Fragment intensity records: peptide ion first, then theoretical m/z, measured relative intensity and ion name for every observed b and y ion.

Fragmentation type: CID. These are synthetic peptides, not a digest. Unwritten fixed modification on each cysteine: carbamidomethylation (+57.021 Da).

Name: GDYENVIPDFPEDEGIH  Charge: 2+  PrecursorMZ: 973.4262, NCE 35
326.182 2 y3
336.119 2 b3
455.225 5 y4
465.162 6 b4
472.211 1 y8²⁺
570.252 5 y5
578.251 6 y10²⁺
579.205 8 b5
678.273 80 b6
684.328 2 y12²⁺
699.294 3 y6
741.349 2 y13²⁺
791.357 253 b7
796.347 90 y7
805.870 9 y14²⁺
887.402 12 y15²⁺
888.410 11 b8
943.416 65 y8
944.915 38 y16²⁺
1003.437 6 b9
1058.443 15 y9
1150.505 47 b10
1155.495 999 y10
1247.558 1 b11
1268.579 175 y11
1367.648 14 y12
1376.600 4 b12
1481.691 7 y13
1491.627 4 b13
1610.733 1 y14
1620.670 3 b14
1677.692 1 b15
1773.797 4 y15
1790.776 12 b16

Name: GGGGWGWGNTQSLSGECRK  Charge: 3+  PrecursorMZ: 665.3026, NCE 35
229.093 10 b4
232.126 1 y3²⁺
303.214 1 y2
325.158 9 y5²⁺
415.172 100 b5
425.216 5 y7²⁺
463.245 12 y3
468.732 14 y8²⁺
472.194 27 b6
532.761 11 y9²⁺
583.285 49 y10²⁺
592.287 8 y4
640.307 103 y11²⁺
649.309 21 y5
658.273 34 b7
668.817 27 y12²⁺
715.295 8 b8
736.341 27 y6
761.857 287 y13²⁺
790.368 999 y14²⁺
829.338 2 b9
849.425 12 y7
883.407 153 y15²⁺
924.398 18 b18²⁺
930.385 2 b10
936.457 15 y8
940.429 30 y17²⁺
1058.444 1 b11
1064.515 4 y9
1145.476 1 b12
1165.563 3 y10
1336.627 1 y12

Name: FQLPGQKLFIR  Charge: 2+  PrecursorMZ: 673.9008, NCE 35
276.134 320 b2
288.203 19 y2
389.218 122 b3
400.227 7 b7²⁺
431.269 25 y7²⁺
435.271 56 y3
479.795 394 y8²⁺
486.271 10 b4
530.303 6 b9²⁺
536.337 465 y9²⁺
543.293 23 b5
548.355 69 y4
600.367 41 y10²⁺
676.450 8 y5
799.446 11 b7
804.509 20 y6
861.531 70 y7
912.530 25 b8
958.583 999 y8
1059.599 13 b9
1071.667 177 y9
1172.683 51 b10
1199.726 13 y10

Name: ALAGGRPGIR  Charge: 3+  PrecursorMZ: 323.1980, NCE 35
144.605 1 y2²⁺
173.116 1 y3²⁺
175.119 3 y1
185.128 136 b2
221.642 1 y4²⁺
256.166 20 b3
263.658 1 b6²⁺
288.203 2 y2
299.693 14 y5²⁺
312.185 5 b7²⁺
313.187 6 b4
328.204 1 y6²⁺
340.696 3 b8²⁺
345.224 1 y3
356.714 91 y7²⁺
392.233 999 y8²⁺
442.277 4 y4
448.775 12 y9²⁺
526.310 1 b6
598.378 1 y5

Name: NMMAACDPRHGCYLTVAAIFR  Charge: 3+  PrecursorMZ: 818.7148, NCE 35
246.091 24 b2
322.187 5 y2
338.711 1 y6²⁺
377.131 64 b3
389.235 4 y7²⁺
435.271 6 y3
445.777 2 y8²⁺
448.168 26 b4
506.309 25 y4
519.205 25 b5
527.308 2 y9²⁺
577.346 49 y5
592.742 11 b10²⁺
607.324 5 y10²⁺
621.252 17 b11²⁺
676.414 32 y6
679.236 9 b6
701.268 25 b12²⁺
704.364 33 y12²⁺
777.462 109 y7
782.414 55 y13²⁺
794.263 73 b7
830.941 999 y14²⁺
839.341 55 b14²⁺
888.454 39 y15²⁺
889.865 21 b15²⁺
890.546 52 y8
891.316 18 b8
939.399 31 b16²⁺
974.918 24 b17²⁺
1003.988 338 y17²⁺
1010.436 21 b18²⁺
1047.417 12 b9
1053.609 28 y9
1105.027 401 y19²⁺
1184.476 8 b10
1213.640 15 y10
1241.497 4 b11
1270.661 16 y11
1407.720 9 y12

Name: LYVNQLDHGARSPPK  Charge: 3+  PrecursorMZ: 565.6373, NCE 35
244.166 3 y2
277.155 103 b2
292.679 1 y5²⁺
328.198 1 y6²⁺
341.218 7 y3
356.709 7 y7²⁺
376.223 13 b3
425.238 60 y8²⁺
428.250 6 y4
482.752 26 y9²⁺
490.266 5 b4
492.251 1 b8²⁺
539.294 46 y10²⁺
556.280 8 b10²⁺
584.352 6 y5
603.323 46 y11²⁺
618.325 7 b5
634.331 3 b11²⁺
655.389 2 y6
660.344 297 y12²⁺
677.847 9 b12²⁺
709.879 999 y13²⁺
712.410 7 y7
726.373 8 b13²⁺
731.409 4 b6
774.900 22 b14²⁺
791.410 183 y14²⁺
846.436 10 b7
849.469 40 y8
964.496 1 y9
983.495 4 b8
1040.516 1 b9
1077.580 1 y10
1111.553 1 b10
1267.654 1 b11
1354.686 1 b12

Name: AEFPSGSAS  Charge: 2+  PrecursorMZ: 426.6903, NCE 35
177.087 4 y2
201.087 430 b2
264.119 15 y3
321.140 35 y4
348.155 553 b3
408.173 999 y5
445.208 201 b4
505.225 401 y6
532.240 57 b5
589.262 7 b6
652.294 416 y7
676.294 3 b7
747.331 189 b8
781.336 3 y8

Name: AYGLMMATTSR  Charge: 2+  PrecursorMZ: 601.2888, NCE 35
175.119 16 y1
235.108 106 b2
262.151 80 y2
268.145 1 y5²⁺
292.129 250 b3
333.666 6 y6²⁺
363.199 157 y3
399.186 24 y7²⁺
405.213 230 b4
455.728 13 y8²⁺
464.246 400 y4
484.239 44 y9²⁺
535.283 505 y5
536.254 422 b5
565.770 66 y10²⁺
666.324 741 y6
667.294 430 b6
738.331 255 b7
797.364 999 y7
839.379 94 b8
910.448 75 y8
940.427 62 b9
967.470 470 y9
1027.459 36 b10
1130.533 1 y10

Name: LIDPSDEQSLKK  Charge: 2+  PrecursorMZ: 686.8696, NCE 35
227.175 29 b2
275.208 13 y2
342.202 108 b3
388.292 5 y3
424.230 4 y7²⁺
439.255 3 b4
467.746 23 y8²⁺
475.324 19 y4
516.272 999 y9²⁺
526.287 3 b5
573.786 490 y10²⁺
603.382 23 y5
613.817 14 b11²⁺
630.328 47 y11²⁺
641.314 55 b6
732.425 86 y6
770.357 14 b7
847.452 31 y7
898.415 9 b8
934.484 32 y8
985.447 8 b9
1031.537 395 y9
1098.531 24 b10
1146.564 186 y10
1226.626 16 b11

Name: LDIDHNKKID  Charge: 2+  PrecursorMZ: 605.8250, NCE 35
229.118 48 b2
247.129 45 y2
309.184 1 y5²⁺
342.202 19 b3
354.669 2 b6²⁺
375.224 67 y3
377.714 102 y6²⁺
435.227 39 y7²⁺
457.229 124 b4
482.764 419 b8²⁺
491.769 565 y8²⁺
503.319 41 y4
539.306 999 b9²⁺
549.283 60 y9²⁺
594.288 38 b5
617.362 30 y5
708.331 50 b6
754.421 210 y6
836.426 93 b7
869.448 34 y7
964.521 97 b8
982.532 9 y8
1097.559 1 y9

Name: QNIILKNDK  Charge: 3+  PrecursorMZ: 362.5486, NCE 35
131.574 6 y2²⁺
147.113 86 y1
188.595 2 y3²⁺
243.109 27 b2
252.642 180 y4²⁺
262.140 17 y2
309.184 999 y5²⁺
356.193 155 b3
365.727 278 y6²⁺
376.183 129 y3
412.753 13 b7²⁺
422.269 212 y7²⁺
469.277 51 b4
470.267 257 b8²⁺
479.290 189 y8²⁺
504.278 190 y4
582.361 7 b5
617.362 108 y5
730.446 5 y6
843.530 1 y7
939.526 1 b8